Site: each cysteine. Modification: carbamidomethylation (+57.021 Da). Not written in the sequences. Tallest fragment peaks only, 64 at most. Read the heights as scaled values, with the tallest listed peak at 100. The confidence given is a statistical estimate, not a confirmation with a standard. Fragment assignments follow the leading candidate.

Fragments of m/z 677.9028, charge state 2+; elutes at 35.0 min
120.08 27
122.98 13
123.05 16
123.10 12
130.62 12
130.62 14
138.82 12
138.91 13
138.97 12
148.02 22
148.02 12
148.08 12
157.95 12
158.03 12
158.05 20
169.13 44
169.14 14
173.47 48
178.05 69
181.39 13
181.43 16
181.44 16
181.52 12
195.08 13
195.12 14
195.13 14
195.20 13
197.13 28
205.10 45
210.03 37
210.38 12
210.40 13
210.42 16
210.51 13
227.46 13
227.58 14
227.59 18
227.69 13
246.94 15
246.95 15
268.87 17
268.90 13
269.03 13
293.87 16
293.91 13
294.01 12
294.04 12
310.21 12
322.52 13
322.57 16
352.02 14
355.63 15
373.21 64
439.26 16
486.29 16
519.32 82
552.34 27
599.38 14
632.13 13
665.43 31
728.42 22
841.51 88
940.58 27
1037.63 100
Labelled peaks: 373.21 [y3], 486.29 [y4], 599.38 [y5], 728.42 [y6], 841.51 [y7], 940.58 [y8], 1037.63 [y9], 519.32 [y9^2], 205.10 [b2], 310.21 [int(LPV)], 439.26 [int(PVLE)], 552.34 [int(PVLEL)], 665.43 [int(PVLELL)], 120.08 [imm(F)]
Proposed peptides:
1. FGLPVLELLPEK - 99%
Mods: none
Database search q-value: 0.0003
Measured neutral mass: 1353.791 Da
Cleavage: one end was not made by the enzyme

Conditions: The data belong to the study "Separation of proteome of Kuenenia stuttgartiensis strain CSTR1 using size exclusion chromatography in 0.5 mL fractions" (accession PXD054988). The sample is from Candidatus Kuenenia stuttgartensis. Recorded for this sample: run type: fraction series; strain: CSTR1; material: cell extract; extract: size exclusion fraction F4 (0.5 mL); fraction: F4. Digestion was done with trypsin. Precursors were fragmented using HCD; instrument: Orbitrap Fusion.